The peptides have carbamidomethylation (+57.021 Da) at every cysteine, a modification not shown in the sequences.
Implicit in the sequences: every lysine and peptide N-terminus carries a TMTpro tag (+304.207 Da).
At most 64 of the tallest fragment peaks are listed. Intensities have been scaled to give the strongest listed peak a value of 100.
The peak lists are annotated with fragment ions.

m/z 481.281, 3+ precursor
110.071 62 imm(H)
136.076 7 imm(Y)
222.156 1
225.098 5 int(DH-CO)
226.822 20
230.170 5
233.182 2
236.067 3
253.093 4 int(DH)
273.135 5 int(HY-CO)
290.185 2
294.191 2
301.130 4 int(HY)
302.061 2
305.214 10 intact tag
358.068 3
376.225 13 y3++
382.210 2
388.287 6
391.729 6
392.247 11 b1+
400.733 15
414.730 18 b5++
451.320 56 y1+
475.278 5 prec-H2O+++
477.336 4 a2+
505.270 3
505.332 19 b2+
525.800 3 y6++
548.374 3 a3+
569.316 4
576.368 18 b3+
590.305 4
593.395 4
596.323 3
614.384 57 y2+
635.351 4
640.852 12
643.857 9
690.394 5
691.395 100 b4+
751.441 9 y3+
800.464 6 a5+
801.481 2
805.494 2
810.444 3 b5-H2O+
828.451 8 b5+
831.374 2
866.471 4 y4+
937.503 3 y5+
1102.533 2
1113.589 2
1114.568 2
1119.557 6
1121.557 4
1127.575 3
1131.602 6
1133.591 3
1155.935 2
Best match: SLADHYK (very strong, 99%)
Calculated monoisotopic mass: 1440.8222 Da; Matched intensity: 74%; Cleavages seen: 6 of 6; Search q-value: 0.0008

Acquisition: Proteolysis was carried out with trypsin. Measured on Orbitrap Fusion Lumos.